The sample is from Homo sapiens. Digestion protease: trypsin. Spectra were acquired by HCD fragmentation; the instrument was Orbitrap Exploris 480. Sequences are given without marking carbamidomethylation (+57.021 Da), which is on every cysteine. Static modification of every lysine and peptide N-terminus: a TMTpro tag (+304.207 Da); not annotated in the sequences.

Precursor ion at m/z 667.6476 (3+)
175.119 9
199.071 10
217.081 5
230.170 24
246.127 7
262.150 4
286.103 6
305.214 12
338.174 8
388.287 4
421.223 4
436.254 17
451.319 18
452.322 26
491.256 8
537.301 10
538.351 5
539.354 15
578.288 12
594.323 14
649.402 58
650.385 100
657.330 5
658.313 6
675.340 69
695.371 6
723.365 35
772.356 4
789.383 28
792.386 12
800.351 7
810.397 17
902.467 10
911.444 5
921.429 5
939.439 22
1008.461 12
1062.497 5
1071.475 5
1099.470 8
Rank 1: MTGESECLNPSTQSR 99%
Chemical formula: C73[13C]7H134N22[15N]2O31S2 | Calculated mass: 1999.9264 Da | Cleavages seen: 13 of 14 | Protein: STE20-like serine/threonine-protein kinase (SLK, Q9H2G2) | Residues the ladder does not order: T12-Q13
Labelled peaks: y1 175.119, internal-ES-H2O 199.071, internal-ES 217.081, y2 262.150, intact tag 305.214, y6++ 338.174, b1 436.254, y4 491.256, b2 537.301, y5 578.288, b3 594.323, y6-H2O 657.330, y6-NH3 658.313, y6 675.340, a4 695.371, b4 723.365, y7-NH3 772.356, y7 789.383, b5-H2O 792.386, b5 810.397, y8 902.467, a6 911.444, b6-H2O 921.429, b6 939.439, y9 1062.497, a7 1071.475, b7 1099.470